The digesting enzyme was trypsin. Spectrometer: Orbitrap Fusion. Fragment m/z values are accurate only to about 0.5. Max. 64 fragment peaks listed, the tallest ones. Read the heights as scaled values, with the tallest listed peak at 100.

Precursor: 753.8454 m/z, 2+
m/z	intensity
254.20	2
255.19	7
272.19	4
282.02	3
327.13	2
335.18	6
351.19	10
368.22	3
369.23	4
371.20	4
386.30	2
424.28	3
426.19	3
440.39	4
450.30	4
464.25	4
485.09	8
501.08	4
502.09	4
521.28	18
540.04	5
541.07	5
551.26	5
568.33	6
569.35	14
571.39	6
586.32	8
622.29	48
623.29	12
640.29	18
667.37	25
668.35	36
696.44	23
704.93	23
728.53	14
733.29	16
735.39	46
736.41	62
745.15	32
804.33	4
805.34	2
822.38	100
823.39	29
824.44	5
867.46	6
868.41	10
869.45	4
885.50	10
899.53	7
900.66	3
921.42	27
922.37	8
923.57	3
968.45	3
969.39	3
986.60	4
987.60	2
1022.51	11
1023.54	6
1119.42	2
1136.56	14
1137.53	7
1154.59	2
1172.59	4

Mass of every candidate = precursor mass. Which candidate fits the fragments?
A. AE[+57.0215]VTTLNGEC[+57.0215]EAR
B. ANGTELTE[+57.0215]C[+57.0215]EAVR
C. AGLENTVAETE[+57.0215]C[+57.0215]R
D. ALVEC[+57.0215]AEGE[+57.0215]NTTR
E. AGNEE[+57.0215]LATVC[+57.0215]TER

C, AGLENTVAETE[+57.0215]C[+57.0215]R. Matched b and y ions: 0 for A, 2 for B, 14 for C, 0 for D and 1 for E.

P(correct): 90%
What each peak is:
- y2+, 335.18
- y3+, 521.28
- y4+, 622.29
- y6+, 822.38
- y7+, 921.42
- y8+, 1022.51
- y9+, 1136.56
- b4+, 371.20
- b6+, 586.32
- b9+, 885.50
- b10+, 986.60
- b11+, 1172.59
- y5-H2O+, 733.29
- y6-H2O+, 804.33
- y9-NH3+, 1119.42
- b6-H2O+, 568.33
- b7-H2O+, 667.37
- b7-NH3+, 668.35
- b9-H2O+, 867.46
- b9-NH3+, 868.41
- b10-H2O+, 968.45
- b10-NH3+, 969.39
- b11-H2O+, 1154.59
- parent-H2O++, 745.15
- y4+ 13C, 623.29
- y6+ 13C, 823.39
- b9-NH3+ 13C, 869.45
- y7+ 13C, 922.37
- b10+ 13C, 987.60
- y8+ 13C, 1023.54
- y9+ 13C, 1137.53